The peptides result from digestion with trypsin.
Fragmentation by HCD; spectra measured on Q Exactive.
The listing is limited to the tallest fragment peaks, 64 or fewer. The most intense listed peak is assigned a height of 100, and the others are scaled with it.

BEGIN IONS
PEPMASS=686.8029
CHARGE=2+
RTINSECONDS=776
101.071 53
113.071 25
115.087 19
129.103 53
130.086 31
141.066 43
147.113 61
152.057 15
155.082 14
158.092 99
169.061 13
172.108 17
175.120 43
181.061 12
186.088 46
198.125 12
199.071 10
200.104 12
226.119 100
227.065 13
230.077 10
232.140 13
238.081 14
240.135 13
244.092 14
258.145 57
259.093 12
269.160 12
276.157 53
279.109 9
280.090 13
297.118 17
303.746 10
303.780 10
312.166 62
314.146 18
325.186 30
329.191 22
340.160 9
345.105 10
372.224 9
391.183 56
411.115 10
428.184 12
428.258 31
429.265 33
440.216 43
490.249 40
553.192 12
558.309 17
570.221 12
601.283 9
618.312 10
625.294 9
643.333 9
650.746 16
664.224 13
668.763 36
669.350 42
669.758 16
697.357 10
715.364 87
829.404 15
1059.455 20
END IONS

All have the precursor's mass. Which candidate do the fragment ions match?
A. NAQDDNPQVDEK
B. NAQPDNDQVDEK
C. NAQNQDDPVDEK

(A)
The b and y ion matches total 10 for A, 8 for B and 8 for C.

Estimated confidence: confident
Ions assigned: 101.071 imm(Q) | 129.103 y1-H2O+ | 130.086 y1-NH3+ | 147.113 y1+ | 158.092 a2+ | 169.061 b2-NH3+ | 186.088 b2+ | 258.145 y2-H2O+ | 276.157 y2+ | 297.118 b3-NH3+ | 314.146 b3+ | 325.186 internal PQV | 340.160 internal NPQ | 345.105 internal DDN | 391.183 y3+ | 440.216 internal PQVD | 490.249 y4+ | 601.283 y5-NH3+ | 618.312 y5+ | 697.357 y6-H2O+ | 715.364 y6+ | 829.404 y7+ | 1059.455 y9+